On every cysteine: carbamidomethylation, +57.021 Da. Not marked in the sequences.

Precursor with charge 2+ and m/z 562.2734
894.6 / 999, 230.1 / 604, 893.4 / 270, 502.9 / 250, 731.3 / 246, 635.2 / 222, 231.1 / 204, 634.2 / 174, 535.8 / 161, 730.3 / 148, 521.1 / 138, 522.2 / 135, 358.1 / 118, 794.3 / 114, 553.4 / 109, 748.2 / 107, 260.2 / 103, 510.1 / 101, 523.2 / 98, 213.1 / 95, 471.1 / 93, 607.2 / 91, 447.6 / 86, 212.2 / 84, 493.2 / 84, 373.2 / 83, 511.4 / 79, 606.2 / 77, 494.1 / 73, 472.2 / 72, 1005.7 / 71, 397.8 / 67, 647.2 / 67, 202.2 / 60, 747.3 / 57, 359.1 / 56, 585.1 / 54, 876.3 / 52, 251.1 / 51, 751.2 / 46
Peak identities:
y5: 635.2
b3: 358.1
b4-H2O: 471.1
precursor-H2O 2+: 553.4
Leading candidate: EMPMFARNK (favoured, 65%)

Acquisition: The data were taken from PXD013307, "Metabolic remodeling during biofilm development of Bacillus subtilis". Organism(s): Bacillus subtilis subsp. subtilis NCIB 3610 = ATCC 6051 = DSM 10. Conditions of this sample: strain: NCIB 3610; material: pellicle biofilm cells; time: 32 h. The peptides result from digestion with trypsin. Peptide fragmentation: HCD. The fragment scans are low resolution (about ±0.5 m/z).